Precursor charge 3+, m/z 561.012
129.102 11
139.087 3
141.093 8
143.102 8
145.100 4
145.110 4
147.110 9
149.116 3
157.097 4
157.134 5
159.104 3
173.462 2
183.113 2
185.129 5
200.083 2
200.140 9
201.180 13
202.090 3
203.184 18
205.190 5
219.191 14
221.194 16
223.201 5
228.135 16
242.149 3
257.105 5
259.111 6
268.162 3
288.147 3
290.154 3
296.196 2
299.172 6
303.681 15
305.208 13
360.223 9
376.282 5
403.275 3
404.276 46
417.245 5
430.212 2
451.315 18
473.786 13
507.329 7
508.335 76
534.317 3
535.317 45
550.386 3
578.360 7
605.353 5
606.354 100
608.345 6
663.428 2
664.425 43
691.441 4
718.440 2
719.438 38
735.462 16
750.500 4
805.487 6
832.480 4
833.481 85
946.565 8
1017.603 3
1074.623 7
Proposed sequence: [iTRAQ8plex]-VMAINLAGVGK[iTRAQ8plex] 99%
PTMs: an iTRAQ 8-plex tag on the N-terminus and an iTRAQ 8-plex tag on K11; Calculated mass: 1680.0218 Da; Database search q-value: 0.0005; Stretches of unproven order: none
Identified fragments:
606.354 → b3
833.481 → b5
508.335 → y2
404.276 → b1
535.317 → b2
664.425 → y4
719.438 → b4
451.315 → y1
735.462 → y5
228.135 → IN internal
129.102 → GV-CO internal
200.140 → IN-CO internal
946.565 → b6
507.329 → a2
578.360 → a3
1074.623 → b8
299.172 → AIN internal
805.487 → a5
185.129 → AI internal
376.282 → a1
157.134 → AI-CO internal
691.441 → a4
157.097 → GV internal
1017.603 → b7
242.149 → LAG internal
430.212 → MAIN internal
718.440 → y5-NH3

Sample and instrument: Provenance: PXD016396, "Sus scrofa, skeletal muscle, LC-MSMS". Sample: Sus scrofa domesticus. Recorded for this sample: run type: fraction series; strain: Duroc x Landrace x Large White crossbred; material: longissimus dorsi skeletal muscle; multiplexed diets: control (1.31% lysine), lysine deficiency (0.83% lysine), lysine rescue, pooled reference; fraction: 12. The proteins underwent trypsin digestion. Instrument: Orbitrap Fusion (fragmentation by HCD).